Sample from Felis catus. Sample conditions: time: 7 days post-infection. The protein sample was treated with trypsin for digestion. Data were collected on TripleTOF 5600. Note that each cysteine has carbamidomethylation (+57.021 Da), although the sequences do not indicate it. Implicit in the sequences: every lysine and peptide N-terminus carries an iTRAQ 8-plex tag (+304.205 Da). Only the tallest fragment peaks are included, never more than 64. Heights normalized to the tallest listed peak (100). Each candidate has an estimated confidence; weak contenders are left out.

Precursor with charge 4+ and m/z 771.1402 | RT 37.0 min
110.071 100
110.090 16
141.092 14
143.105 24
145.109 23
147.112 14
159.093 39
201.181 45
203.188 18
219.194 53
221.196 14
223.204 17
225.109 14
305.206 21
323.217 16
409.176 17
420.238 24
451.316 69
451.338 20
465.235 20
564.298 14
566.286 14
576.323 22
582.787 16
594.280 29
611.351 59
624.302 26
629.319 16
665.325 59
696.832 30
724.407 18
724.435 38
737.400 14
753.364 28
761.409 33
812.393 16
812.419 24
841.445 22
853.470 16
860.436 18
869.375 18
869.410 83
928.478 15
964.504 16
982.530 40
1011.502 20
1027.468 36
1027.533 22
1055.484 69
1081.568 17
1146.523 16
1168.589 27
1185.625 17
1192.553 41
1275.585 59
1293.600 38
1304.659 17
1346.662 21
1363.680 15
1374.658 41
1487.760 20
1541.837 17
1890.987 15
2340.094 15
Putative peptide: CEAFGWHTVIVDGHSVEELCK, firm
Mods: only the fixed ones
Monoisotopic mass: 3080.5309 Da
Intensity explained: 53%
Cleavages seen: 16 of 20
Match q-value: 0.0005
Protein: Transketolase (TKT, A0ABI7YVR3)
Marked peaks:
m/z 110.071: imm H
m/z 159.093: imm W
m/z 451.316: y1
m/z 465.235: b1
m/z 566.286: a2
m/z 594.280: b2
m/z 611.351: y2
m/z 665.325: b3
m/z 696.832: b9^2+
m/z 724.435: y3
m/z 812.393: b4
m/z 853.470: y4
m/z 860.436: b12^2+
m/z 869.410: b5
m/z 964.504: y5-H2O
m/z 982.530: y5
m/z 1055.484: b6
m/z 1081.568: y6
m/z 1192.553: b7
m/z 1275.585: b8-H2O
m/z 1293.600: b8
m/z 1374.658: b9-H2O
m/z 1487.760: b10-H2O
m/z 2340.094: b18-H2O